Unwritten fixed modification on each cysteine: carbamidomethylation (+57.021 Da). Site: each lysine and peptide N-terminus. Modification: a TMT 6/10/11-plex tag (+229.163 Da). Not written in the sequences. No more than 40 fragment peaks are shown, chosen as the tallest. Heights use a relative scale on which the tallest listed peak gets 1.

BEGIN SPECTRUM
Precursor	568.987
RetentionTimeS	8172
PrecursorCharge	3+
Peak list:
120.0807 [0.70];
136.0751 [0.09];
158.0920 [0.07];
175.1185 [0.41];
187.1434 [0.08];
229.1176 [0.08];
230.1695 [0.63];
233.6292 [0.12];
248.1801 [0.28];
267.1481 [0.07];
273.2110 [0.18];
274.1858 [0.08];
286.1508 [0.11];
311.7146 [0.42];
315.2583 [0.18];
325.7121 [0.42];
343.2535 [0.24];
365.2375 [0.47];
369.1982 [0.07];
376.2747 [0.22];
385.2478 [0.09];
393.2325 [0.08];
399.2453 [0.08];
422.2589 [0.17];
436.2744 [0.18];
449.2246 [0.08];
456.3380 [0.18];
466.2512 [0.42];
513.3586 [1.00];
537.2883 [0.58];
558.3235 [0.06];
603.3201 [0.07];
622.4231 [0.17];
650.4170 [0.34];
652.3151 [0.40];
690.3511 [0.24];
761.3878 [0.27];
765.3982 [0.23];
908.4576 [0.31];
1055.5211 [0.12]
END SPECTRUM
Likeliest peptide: IIGHFFASQTAQR (confidence 0.90)
Modified residues: only the fixed ones
Intensity explained: 56%
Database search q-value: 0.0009
Marked peaks: 120.08 = immonium F | 158.09 = y1-NH3 | 175.12 = y1 | 230.17 = whole tag | 286.15 = y2-NH3 | 315.26 = a1 | 325.71 = b4++ | 343.25 = b1 | 399.25 = b5++ | 456.34 = b2 | 513.36 = b3 | 603.32 = y5 | 622.42 = a4 | 650.42 = b4 | 690.35 = y6 | 761.39 = y7 | 908.46 = y8 | 1055.52 = y9

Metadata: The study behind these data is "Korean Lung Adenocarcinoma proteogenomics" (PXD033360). Species of origin: Homo sapiens. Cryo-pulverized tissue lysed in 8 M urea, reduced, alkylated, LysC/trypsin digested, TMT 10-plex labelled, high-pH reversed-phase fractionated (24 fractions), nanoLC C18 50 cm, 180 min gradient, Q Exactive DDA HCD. The sample: material: lung tissue; clinical group: never-smoker lung adenocarcinoma without EGFR or ALK alteration; extract: tryptic peptides, high-pH reversed-phase fraction, global proteome; fraction: 7. The proteins had been digested by trypsin. The instrument was Q Exactive, and the fragmentation method was HCD.